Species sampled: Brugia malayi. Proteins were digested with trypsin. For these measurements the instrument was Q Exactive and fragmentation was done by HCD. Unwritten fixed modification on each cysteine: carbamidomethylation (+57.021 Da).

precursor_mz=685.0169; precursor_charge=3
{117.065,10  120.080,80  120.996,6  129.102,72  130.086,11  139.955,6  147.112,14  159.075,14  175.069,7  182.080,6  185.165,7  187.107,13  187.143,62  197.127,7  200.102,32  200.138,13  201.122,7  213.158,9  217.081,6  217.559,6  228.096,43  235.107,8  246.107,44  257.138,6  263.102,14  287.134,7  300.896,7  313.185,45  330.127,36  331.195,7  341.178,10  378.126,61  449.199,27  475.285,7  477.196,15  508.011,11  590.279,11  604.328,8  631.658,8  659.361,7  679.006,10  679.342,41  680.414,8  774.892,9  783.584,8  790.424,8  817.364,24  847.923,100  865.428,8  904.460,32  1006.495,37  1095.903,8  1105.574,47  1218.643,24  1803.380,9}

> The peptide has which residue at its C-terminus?
It is lysine (K).

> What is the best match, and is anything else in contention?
{"SGTIFDDVIVTDSVEEAKK": "near certain, 99%"}

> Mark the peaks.
117.065  a2
120.080  imm(F)
129.102  y1-18
130.086  y1-17
147.112  y1
159.075  internal-GT
185.165  internal-VI-28
187.107  internal-SV
200.138  internal-AK
201.122  internal-VT
213.158  internal-VI
217.081  internal-TD
228.096  b3-18
235.107  internal-FD-28
246.107  b3
263.102  internal-FD
330.127  internal-DDV
341.178  b4-18
378.126  internal-FDD
475.285  y4
477.196  internal-FDDV
604.328  y5
659.361  y12^2
679.006  precursor-18^3
679.342  precursor-17^3
790.424  y7
817.364  b8-18
847.923  y15^2
904.460  y16^2
1006.495  y9
1105.574  y10
1218.643  y11

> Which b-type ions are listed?
b3.